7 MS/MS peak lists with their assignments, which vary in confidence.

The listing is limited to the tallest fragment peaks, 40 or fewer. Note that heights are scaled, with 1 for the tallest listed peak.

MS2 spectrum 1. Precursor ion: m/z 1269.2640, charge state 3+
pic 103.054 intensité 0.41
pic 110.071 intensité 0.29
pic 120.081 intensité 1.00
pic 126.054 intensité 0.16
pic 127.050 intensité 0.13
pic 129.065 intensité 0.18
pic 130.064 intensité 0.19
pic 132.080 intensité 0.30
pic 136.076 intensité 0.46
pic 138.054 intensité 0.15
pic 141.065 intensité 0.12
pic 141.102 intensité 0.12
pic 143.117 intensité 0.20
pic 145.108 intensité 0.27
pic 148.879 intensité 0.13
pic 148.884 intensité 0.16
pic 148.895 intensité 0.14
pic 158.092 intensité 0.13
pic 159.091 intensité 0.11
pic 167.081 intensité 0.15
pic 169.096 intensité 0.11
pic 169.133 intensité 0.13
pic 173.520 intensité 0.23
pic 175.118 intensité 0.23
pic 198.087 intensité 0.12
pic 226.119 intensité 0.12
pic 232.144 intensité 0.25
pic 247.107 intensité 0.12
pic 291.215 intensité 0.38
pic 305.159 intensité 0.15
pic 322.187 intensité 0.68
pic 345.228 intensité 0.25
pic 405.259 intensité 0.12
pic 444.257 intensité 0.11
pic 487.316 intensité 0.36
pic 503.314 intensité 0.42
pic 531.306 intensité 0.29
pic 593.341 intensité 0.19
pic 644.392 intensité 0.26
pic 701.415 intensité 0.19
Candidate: [iTRAQ4plex]-SLWIGYSFLMHTAAGDEGGGQSLVSP[Oxidation]GSC[Carbamidomethyl]LEDFR picked at isotope +1 (0.40); [iTRAQ4plex]-SLWIGYSFLM[Oxidation]HTAAGDEGGGQSLVSPGSC[Carbamidomethyl]LEDFR picked at isotope +1 (0.15)
Localization is not certain.
Fragment ions, taking the likeliest candidate:
mz,ion
120.081,imm(F)
322.187,y2
136.076,imm(Y)
503.314,a3
110.071,imm(H)
531.306,b3
644.392,b4
345.228,b2
232.144,b1
175.118,y1
701.415,b5
129.065,int. AG
305.159,y2-NH3
158.092,y1-NH3
159.091,imm(W)

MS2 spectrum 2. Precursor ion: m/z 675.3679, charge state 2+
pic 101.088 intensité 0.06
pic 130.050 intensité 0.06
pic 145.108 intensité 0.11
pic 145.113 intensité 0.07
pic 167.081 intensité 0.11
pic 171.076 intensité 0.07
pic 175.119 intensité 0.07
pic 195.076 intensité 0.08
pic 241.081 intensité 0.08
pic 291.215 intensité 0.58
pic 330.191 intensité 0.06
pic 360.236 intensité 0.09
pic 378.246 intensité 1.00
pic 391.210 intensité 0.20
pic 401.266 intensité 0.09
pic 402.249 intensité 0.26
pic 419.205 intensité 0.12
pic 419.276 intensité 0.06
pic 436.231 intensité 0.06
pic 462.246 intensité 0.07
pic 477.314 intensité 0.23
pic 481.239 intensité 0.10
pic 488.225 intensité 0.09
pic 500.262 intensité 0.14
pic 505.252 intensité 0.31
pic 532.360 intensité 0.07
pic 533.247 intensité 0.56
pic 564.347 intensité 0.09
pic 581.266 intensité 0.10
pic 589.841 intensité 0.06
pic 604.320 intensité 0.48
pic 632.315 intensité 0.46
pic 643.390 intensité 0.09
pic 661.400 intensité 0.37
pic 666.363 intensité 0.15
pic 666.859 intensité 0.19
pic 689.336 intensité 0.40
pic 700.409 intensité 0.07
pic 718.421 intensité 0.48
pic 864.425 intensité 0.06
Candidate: [iTRAQ4plex]-Q[Ammonia-loss]YNVGPSVSK[iTRAQ4plex] (0.40); [iTRAQ4plex]-QYN[Ammonia-loss]VGPSVSK[iTRAQ4plex] (0.35)
Localization is not certain.
Fragment ions, taking the likeliest candidate:
mz,ion
378.246,y2
291.215,y1
533.247,b3
604.320,a4
718.421,y6
632.315,b4
689.336,b5
661.400,y5
505.252,a3
477.314,y3
391.210,a2
666.859,parent-NH3^2
666.363,parent-H2O^2
419.205,b2
145.108,intact tag
643.390,y5-H2O
564.347,y4
360.236,y2-H2O
700.409,y6-H2O

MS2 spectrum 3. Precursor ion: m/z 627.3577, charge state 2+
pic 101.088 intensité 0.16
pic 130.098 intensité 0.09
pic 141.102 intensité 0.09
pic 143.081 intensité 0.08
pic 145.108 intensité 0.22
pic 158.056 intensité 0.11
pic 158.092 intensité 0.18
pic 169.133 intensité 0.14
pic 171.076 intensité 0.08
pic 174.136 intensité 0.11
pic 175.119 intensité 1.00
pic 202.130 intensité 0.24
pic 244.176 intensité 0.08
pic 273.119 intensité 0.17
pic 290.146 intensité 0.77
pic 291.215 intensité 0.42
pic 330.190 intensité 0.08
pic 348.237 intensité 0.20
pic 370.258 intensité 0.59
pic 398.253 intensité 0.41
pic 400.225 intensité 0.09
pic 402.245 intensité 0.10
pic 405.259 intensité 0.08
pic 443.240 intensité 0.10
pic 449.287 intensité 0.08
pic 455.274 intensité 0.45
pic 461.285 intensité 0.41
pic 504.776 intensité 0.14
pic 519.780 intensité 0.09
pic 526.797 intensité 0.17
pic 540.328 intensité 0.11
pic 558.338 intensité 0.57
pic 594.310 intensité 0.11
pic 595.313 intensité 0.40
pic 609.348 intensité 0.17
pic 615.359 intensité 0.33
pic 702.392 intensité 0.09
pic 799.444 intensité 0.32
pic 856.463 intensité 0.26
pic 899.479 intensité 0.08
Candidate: [iTRAQ4plex]-GPVGPSGPP[Oxidation]GK[iTRAQ4plex] (0.75)
Fragment ions:
mz,ion
370.258,a3
558.338,y4
455.274,b4
291.215,y1
461.285,y3
398.253,b3
615.359,y5
799.444,y7
856.463,y8
202.130,b1
145.108,intact tag
348.237,y2
526.797,y10^2
540.328,y4-H2O
174.136,a1
400.225,y7^2
702.392,y6
171.076,int. P[Oxidation]G
143.081,int. P[Oxidation]G-CO

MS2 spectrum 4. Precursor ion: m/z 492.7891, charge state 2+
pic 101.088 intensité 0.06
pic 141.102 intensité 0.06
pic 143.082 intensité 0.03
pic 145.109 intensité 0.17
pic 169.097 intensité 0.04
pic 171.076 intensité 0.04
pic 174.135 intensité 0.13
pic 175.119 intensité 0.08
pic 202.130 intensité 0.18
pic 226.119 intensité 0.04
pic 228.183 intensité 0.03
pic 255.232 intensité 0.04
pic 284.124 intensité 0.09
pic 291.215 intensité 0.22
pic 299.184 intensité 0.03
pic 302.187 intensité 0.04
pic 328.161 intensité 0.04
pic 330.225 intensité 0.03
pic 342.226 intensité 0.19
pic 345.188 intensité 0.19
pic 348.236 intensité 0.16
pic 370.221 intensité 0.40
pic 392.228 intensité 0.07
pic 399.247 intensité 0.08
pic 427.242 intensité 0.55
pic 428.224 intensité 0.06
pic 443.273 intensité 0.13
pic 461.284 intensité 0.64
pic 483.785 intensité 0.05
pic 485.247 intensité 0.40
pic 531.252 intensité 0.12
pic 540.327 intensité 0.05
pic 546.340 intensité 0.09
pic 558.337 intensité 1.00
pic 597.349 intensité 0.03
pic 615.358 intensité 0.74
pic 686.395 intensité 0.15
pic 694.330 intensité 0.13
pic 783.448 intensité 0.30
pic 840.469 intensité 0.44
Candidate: [iTRAQ4plex]-GPAGPP[Oxidation]GK[iTRAQ4plex] (0.75)
Fragment ions:
mz,ion
558.337,y4
615.358,y5
461.284,y3
427.242,b4
370.221,b3
783.448,y7
291.215,y1
342.226,a3
202.130,b1
145.109,intact tag
348.236,y2
686.395,y6
443.273,y3-H2O
174.135,a1
399.247,a4
392.228,y7^2
141.102,int. PA-CO
540.327,y4-H2O
483.785,parent-H2O^2
171.076,int. P[Oxidation]G
226.119,int. PAG
169.097,int. PA
299.184,b2
330.225,y2-H2O
143.082,int. P[Oxidation]G-CO

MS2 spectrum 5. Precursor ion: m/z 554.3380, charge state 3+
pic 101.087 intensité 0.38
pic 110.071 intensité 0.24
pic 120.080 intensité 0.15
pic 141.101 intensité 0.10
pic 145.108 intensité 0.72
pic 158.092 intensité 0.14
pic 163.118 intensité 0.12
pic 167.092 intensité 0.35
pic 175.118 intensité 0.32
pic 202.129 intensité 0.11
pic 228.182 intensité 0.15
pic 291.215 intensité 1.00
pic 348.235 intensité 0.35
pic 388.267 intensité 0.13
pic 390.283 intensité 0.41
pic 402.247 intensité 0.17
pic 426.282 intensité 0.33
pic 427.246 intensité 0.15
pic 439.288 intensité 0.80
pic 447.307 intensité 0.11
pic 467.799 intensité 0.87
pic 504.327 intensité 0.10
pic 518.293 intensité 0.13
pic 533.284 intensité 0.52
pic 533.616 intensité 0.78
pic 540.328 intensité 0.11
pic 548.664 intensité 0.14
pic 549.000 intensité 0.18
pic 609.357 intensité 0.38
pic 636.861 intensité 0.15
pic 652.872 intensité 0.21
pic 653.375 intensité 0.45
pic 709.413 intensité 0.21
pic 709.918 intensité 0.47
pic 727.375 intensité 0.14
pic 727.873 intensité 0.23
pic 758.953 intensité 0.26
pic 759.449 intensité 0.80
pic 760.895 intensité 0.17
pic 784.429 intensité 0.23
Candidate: [iTRAQ4plex]-VLSPAD[Carbamidomethyl]K[iTRAQ4plex]TNVK[iTRAQ4plex] (0.70)
Fragment ions:
mz,ion
291.215,y1
439.288,y5^2
145.108,intact tag
390.283,y2
609.357,y8^2
426.282,b3-H2O
784.429,b6
709.413,y10^2
652.872,y9^2
549.000,parent-NH3^3+i
548.664,parent-NH3^3
504.327,y3

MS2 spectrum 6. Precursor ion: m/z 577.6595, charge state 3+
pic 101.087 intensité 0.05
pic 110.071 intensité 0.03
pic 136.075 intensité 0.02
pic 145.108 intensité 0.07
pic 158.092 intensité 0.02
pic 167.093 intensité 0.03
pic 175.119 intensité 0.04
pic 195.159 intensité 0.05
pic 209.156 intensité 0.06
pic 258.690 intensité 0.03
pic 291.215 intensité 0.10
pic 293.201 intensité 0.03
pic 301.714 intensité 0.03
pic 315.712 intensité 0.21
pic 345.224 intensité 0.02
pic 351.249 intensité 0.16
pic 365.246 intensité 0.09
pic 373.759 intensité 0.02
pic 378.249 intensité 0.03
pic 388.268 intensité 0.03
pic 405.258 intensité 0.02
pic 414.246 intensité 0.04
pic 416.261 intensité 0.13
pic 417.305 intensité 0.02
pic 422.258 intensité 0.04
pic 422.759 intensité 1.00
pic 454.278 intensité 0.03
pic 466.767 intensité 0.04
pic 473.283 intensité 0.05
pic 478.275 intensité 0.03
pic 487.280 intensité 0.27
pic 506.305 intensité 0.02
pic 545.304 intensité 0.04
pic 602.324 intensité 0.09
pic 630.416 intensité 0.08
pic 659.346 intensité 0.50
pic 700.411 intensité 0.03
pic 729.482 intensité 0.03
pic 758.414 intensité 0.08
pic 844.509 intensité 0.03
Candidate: [iTRAQ4plex]-K[iTRAQ4plex]VNVDEVGGEALGR (0.99)
Calculated monoisotopic mass: 1729.9566 Da
Intensity explained: 77%
Protein match: Hemoglobin subunit beta (HBB, P68871)
Cleavage: one end was not made by the enzyme
Fragment ions:
mz,ion
422.759,b5^2
659.346,y7
487.280,b6^2
315.712,b3^2
416.261,y4
602.324,y6
365.246,b4^2
758.414,y8
630.416,b3
145.108,intact tag
209.156,b1^2
545.304,y5
414.246,b5-NH3^2
175.119,y1
844.509,b5
478.275,b6-H2O^2
258.690,b2^2
729.482,b4
345.224,y3
158.092,y1-NH3
417.305,b1

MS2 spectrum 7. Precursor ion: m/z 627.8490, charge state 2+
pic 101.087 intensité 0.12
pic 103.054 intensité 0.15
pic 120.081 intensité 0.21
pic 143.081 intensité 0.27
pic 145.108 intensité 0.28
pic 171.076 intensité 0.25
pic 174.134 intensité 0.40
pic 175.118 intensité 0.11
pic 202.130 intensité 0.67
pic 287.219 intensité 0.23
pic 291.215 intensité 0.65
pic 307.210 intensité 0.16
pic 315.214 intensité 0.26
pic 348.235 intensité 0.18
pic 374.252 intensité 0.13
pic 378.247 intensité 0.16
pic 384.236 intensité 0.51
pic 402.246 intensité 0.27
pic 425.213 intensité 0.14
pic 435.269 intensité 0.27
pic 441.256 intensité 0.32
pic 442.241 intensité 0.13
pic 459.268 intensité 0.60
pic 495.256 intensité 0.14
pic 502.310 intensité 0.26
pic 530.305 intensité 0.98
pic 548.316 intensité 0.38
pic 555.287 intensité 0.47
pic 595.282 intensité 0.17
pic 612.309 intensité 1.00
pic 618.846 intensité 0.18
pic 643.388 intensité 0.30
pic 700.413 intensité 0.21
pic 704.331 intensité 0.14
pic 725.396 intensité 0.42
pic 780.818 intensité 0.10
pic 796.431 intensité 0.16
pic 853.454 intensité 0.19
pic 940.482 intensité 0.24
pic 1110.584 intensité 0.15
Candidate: [iTRAQ4plex]-GISGAIGP[Oxidation]P[Oxidation]GPR (0.70)
Fragment ions:
mz,ion
612.309,y6
530.305,b5
202.130,b1
459.268,b4
384.236,b3-H2O
555.287,y5
725.396,y7
174.134,a1
441.256,b4-H2O
643.388,b6
145.108,intact tag
143.081,int. GP[Oxidation]-CO
402.246,b3
502.310,a5
315.214,b2
171.076,int. GP[Oxidation]
940.482,y10
287.219,a2
700.413,b7
853.454,y9
618.846,parent-H2O^2
595.282,y6-NH3
796.431,y8
425.213,y4-NH3
374.252,a3
442.241,y4
175.118,y1

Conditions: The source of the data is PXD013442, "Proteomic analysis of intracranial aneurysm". Species of origin: Homo sapiens. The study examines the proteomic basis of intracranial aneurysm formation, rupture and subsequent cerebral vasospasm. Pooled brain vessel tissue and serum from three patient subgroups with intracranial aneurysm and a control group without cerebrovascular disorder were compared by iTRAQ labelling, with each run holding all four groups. Conditions of this sample: material: brain vessel tissue; groups in itraq mix: control and three intracranial aneurysm subgroups (pooled). Proteins were proteolysed with trypsin. These are HCD spectra acquired on LTQ Orbitrap.